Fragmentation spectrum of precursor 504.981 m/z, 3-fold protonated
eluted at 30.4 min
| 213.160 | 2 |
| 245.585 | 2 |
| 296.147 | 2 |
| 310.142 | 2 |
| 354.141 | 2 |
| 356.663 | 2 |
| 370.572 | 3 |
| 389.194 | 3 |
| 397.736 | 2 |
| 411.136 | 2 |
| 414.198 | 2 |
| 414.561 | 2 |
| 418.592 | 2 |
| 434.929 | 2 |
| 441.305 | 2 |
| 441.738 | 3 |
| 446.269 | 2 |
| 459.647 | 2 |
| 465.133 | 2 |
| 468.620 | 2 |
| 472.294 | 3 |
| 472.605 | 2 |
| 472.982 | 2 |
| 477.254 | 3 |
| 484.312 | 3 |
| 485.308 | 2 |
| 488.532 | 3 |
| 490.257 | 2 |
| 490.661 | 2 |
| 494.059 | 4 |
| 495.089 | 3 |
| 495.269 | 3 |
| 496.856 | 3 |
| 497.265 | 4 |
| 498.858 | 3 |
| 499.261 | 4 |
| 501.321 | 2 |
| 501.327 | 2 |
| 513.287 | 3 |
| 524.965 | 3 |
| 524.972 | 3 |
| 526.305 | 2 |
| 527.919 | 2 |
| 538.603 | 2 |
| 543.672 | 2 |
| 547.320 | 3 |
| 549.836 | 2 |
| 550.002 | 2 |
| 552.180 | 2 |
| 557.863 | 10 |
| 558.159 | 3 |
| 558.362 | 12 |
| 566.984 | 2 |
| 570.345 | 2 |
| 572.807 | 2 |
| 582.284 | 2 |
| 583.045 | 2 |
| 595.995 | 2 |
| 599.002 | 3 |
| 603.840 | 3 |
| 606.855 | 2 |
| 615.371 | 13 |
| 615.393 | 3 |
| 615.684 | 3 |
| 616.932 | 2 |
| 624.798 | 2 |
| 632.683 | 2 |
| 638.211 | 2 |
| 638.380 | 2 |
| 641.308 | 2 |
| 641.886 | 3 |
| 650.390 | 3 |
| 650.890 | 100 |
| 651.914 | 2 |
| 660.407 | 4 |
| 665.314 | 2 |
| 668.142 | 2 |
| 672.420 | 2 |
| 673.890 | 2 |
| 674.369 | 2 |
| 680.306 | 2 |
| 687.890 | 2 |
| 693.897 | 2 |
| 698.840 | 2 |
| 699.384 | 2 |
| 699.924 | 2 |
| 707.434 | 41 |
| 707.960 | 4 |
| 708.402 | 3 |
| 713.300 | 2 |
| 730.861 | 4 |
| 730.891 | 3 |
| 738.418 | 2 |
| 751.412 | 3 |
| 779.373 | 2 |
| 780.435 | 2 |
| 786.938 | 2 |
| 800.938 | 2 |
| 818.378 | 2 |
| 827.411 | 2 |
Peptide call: VLADLGRKITSALR (almost certain)
Formula: C66H121N21O19 | Theoretical neutral mass: 1511.9148 Da | Matched intensity: 48% | Measured neutral mass: 1511.921 Da | Order not shown by the fragments: G6-K8, S11-R14
What each peak is: 650.890 y_12 2+; 707.434 y_13 2+; 615.371 y_11 2+; 558.362 y_10 2+ M+1; 557.863 y_10 2+; 660.407 y_6; 708.402 b_7-NH3; 641.886 y_12-H2O 2+; 547.320 y_5; 501.321 y_9 2+; 213.160 b_2; 446.269 y_4; 606.855 y_11-NH3 2+

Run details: Material from Mus musculus was analysed. Enzyme: none (no digestion step). Mass spectrometer: timsTOF HT.